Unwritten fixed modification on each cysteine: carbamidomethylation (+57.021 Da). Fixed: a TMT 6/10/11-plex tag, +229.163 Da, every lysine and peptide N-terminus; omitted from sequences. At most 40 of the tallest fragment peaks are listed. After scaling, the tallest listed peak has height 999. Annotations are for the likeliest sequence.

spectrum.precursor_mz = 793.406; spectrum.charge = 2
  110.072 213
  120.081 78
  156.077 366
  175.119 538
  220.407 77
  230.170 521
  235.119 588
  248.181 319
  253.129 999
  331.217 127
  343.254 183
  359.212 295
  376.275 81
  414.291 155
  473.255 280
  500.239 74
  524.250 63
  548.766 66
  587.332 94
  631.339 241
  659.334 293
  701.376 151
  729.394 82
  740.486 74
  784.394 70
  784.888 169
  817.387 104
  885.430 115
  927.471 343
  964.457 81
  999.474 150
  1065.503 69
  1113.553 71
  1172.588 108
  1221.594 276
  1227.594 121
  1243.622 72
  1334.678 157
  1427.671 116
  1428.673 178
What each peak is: [(175.12, "y1 +R"), (587.33, "y5"), (701.38, "y6 +N"), (927.47, "y8 +PE"), (1113.55, "y9 +W"), (1227.59, "y10 +N"), (359.21, "b1 +E"), (473.26, "b2 +N"), (659.33, "b3 +W"), (885.43, "b5 +PE"), (999.47, "b6 +N"), (548.77, "y9-NH3++"), (331.22, "a1"), (631.34, "a3"), (784.39, "parent-H2O++"), (784.89, "parent-NH3++"), (230.17, "cleaved tag")]
Peptide matches:
1. ENWPENPAMLR: confident
Molecular formula: C67[13C]4H109N18[15N]O20S; Matched intensity: 45%; Taxon: Oceanidesulfovibrio marinus; Observed mass: 1584.797 Da; Order not shown by the fragments: P4-E5, P7-L10

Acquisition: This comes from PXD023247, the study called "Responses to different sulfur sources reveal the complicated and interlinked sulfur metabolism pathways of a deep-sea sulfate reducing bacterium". Sample from Oceanidesulfovibrio marinus. Experimental condition: run type: fraction series; strain: CS1; material: cells. The proteins had been digested by trypsin. Spectra from Q Exactive Plus, fragmentation method HCD.